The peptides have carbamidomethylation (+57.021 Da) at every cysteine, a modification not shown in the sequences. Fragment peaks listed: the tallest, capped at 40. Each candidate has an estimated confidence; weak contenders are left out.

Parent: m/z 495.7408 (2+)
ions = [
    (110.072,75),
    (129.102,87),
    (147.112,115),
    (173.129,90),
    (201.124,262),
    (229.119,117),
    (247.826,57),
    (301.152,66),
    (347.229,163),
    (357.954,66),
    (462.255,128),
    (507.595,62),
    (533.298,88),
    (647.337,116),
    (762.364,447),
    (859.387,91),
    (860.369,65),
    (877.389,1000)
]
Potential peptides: {"IDDNADSLK": "99%"}
Mods: none
Elemental formula: C40H67N11O18
Precursor mass error: +0.5 ppm
Matched intensity: 87%
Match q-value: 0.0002
From protein: UMP-CMP kinase (RvY_12717-1, A0A1D1VMQ8)
Protein positions: 153-161
Species: Ramazzottius varieornatus
Observed mass: 989.467 Da
Fragment matches: 147.112 y1; 347.229 y3; 462.255 y4; 533.298 y5; 647.337 y6; 762.364 y7; 877.389 y8; 229.119 b2; 129.102 y1-H2O; 859.387 y8-H2O; 860.369 y8-NH3; 201.124 a2

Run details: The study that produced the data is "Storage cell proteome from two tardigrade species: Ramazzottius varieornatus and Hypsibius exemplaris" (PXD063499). Organisms in this study: Ramazzottius varieornatus and Hypsibius exemplaris. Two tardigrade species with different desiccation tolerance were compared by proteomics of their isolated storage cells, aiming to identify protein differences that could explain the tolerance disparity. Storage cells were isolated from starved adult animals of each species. Conditions of this sample: material: storage cells; treatment: starved 48 h. Cleavage enzyme: trypsin. Setup: Orbitrap Exploris 480, HCD.